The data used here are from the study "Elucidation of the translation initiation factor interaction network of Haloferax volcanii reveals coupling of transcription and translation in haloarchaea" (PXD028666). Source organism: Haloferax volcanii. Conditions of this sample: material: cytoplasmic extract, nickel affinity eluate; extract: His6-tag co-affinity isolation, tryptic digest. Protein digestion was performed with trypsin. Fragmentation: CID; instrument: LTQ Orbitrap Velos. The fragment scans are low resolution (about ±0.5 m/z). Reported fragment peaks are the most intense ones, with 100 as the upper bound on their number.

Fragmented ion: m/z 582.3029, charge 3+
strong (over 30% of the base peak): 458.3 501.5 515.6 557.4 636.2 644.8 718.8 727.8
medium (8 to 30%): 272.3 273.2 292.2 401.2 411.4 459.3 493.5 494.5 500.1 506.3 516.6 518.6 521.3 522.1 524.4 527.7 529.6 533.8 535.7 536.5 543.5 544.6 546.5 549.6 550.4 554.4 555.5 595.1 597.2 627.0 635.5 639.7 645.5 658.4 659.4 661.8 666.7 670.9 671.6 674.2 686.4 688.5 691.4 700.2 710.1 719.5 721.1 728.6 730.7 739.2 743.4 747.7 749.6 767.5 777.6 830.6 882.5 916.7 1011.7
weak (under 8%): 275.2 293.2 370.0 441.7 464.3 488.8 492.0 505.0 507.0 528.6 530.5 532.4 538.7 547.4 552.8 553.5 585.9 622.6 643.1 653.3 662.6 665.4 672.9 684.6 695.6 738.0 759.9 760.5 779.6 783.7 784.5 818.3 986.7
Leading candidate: YQLGREPAATTVGEPR (prob. 0.99)
Theoretical neutral mass: 1743.8904 Da
Explained intensity: 30%
Protein: Small ribosomal subunit protein eS8 (rps8e, A0A558GDU6)
Residues: 25-40
Species: Haloferax volcanii
Order taken from the database: Y1-Q2, G4-E6, P7-A8, P15-R16
Fragment annotation:
| m/z | ion |
|---|---|
| 272.3 | y2+ |
| 401.2 | y3+ |
| 458.3 | y4+ |
| 557.4 | y5+ |
| 658.4 | y6+ |
| 830.6 | y8+ |
| 500.1 | y10++ |
| 670.9 | y13++ |
| 727.8 | y14++ |
| 292.2 | b2+ |
| 986.7 | b9+ |
| 544.6 | b10++ |
| 595.1 | b11++ |
| 644.8 | b12++ |
| 672.9 | b13++ |
| 275.2 | b2-NH3+ |
| 459.3 | y4+ M+1 |
| 659.4 | y6+ M+1 |